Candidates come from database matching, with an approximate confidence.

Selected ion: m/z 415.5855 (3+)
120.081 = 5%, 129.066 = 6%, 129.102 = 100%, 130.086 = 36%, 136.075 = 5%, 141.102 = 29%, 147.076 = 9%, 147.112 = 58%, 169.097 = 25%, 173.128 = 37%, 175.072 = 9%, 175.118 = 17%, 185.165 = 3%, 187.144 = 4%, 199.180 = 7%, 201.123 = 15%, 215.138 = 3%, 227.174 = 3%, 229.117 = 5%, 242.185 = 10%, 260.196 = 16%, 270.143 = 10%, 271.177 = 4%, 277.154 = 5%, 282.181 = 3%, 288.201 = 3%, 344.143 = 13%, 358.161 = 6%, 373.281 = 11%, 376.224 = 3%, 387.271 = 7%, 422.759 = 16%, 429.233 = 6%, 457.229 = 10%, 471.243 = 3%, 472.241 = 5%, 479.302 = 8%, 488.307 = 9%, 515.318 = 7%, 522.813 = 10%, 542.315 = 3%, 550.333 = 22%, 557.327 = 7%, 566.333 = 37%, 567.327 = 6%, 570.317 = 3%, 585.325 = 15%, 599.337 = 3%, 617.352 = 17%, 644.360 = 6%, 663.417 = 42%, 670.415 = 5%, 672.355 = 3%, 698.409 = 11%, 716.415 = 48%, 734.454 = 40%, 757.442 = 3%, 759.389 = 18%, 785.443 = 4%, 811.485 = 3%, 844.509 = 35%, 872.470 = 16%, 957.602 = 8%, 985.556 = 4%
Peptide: ISSLKVEDLIK
Match confidence: confident
Elemental formula: C56H101N13O18 | Share of listed intensity explained: 67% | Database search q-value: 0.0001 | Order taken from the database: none
What each peak is: y1 147.112, y2 260.196, y3 373.281, y3²⁺ 187.144, y4 488.307, y5 617.352, y6 716.415, y7 844.509, y7²⁺ 422.759, y8 957.602, y8²⁺ 479.302, y9²⁺ 522.813, y10²⁺ 566.333, b2 201.123, b7 757.442, b8 872.470, b9 985.556, y1-H2O 129.102, y1-NH3 130.086, y2-H2O 242.185, y5-H2O 599.337, y6-H2O 698.409, y10-H2O²⁺ 557.327, b3-H2O 270.143, a2 173.128, internal SS-CO 147.076, internal SS 175.072, internal LI-CO 199.180, internal LI 227.174, internal VE 229.117, internal VED 344.143, internal EDL 358.161, internal VEDL 457.229, internal EDLI 471.243, internal KVED 472.241

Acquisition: Enzyme: trypsin. Instrument: Orbitrap Exploris 480, HCD.